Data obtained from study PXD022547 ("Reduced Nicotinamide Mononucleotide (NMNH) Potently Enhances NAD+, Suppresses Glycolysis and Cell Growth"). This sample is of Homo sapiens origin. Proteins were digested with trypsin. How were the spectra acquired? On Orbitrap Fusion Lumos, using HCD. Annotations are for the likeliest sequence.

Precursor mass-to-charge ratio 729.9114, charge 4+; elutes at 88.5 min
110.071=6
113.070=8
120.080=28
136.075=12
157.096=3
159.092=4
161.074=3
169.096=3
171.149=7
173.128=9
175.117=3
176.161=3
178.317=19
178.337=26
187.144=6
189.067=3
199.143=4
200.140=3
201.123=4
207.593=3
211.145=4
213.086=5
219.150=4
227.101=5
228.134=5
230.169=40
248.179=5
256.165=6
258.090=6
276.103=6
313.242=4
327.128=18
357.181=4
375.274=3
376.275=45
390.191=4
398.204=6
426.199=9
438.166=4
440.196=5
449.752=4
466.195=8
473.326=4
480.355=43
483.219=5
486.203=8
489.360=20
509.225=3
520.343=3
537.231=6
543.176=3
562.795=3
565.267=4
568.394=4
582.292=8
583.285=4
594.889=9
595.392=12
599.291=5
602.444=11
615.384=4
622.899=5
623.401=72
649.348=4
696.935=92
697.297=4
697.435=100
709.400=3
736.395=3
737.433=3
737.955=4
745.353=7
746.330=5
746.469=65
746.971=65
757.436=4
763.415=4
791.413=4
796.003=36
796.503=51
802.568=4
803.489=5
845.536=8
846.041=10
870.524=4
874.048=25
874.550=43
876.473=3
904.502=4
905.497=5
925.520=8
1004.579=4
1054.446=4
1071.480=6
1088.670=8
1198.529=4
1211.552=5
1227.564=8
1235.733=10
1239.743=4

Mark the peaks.
376.275 [y1] | 489.360 [y2] | 602.444 [y3] | 480.355 [y4^2] | 594.889 [y6^2] | 623.401 [y7^2] | 696.935 [y8^2] | 746.469 [y9^2] | 796.003 [y10^2] | 845.536 [y11^2] | 874.048 [y12^2] | 189.067 [b2] | 276.103 [b3] | 745.353 [b7] | 1071.480 [b10] | 1227.564 [b12] | 737.955 [y9-NH3^2] | 258.090 [b3-H2O] | 486.203 [b5-NH3] | 599.291 [b6-NH3] | 1054.446 [b10-NH3] | 161.074 [a2] | 157.096 [int. VG] | 171.149 [int. VV-CO] | 173.128 [int. SL-CO] | 199.143 [int. VV] | 200.140 [int. LN-CO] | 201.123 [int. SL] | 213.086 [int. PD] | 227.101 [int. EP] | 228.134 [int. LN] | 256.165 [int. VGV] | 327.128 [int. PDN] | 426.199 [int. PDNV] | 483.219 [int. PDNVG] | 582.292 [int. PDNVGV] | 120.080 [imm F] | 230.169 [tag ion] | 595.392 [y6^2 M+1] | 697.435 [y8^2 M+1] | 746.971 [y9^2 M+1] | 796.503 [y10^2 M+1] | 846.041 [y11^2 M+1] | 874.550 [y12^2 M+1]

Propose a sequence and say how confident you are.
GMSLNLEPDNVGVVVFGNDK(tmt)LIK(tmt) [firm]

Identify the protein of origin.
ATP synthase F(1) complex subunit alpha, mitochondrial (ATP5F1A, P25705), residues 104 to 126.

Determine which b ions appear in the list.
b2, b3, b7, b10 and b12.